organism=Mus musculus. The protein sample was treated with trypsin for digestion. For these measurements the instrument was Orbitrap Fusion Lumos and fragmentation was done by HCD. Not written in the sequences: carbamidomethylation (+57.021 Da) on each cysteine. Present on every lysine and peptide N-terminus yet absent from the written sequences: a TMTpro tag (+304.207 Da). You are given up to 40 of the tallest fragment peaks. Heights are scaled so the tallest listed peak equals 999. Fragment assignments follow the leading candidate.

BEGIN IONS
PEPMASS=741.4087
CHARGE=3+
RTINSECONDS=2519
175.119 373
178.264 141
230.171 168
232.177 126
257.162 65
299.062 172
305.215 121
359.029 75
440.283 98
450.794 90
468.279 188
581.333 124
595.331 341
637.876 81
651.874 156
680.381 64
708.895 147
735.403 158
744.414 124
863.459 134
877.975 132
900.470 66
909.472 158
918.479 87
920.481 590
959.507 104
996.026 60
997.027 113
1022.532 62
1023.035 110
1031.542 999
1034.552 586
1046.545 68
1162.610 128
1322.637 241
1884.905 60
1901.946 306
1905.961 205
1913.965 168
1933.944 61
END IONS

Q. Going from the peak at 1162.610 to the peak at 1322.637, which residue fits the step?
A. Observed difference: 160.027. Matching residue: cysteine (C) with carbamidomethylation. Residue mass: 160.031.

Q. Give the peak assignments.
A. 175.119 -> y1+; 257.162 -> y2-NH3+; 305.215 -> tag ion; 440.283 -> a1+; 450.794 -> b2++; 468.279 -> b1+; 595.331 -> b4++; 651.874 -> b5++; 680.381 -> b6++; 708.895 -> b7++; 735.403 -> y7+; 744.414 -> b8++; 863.459 -> y9+; 877.975 -> y14++; 909.472 -> b12-H2O++; 918.479 -> b12++; 920.481 -> y10+; 1162.610 -> y12+; 1322.637 -> y13+

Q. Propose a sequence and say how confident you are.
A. YKCEIGGASSSSIVR (confident, 99%)

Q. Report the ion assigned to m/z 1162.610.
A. Ion: y12+. m/z: 1162.610. Corresponds to the last 12 residues (EIGGASSSSIVR), charge 1+.

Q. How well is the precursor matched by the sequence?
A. Using the theoretical m/z of 741.4080, one obtains an error of +0.9 ppm.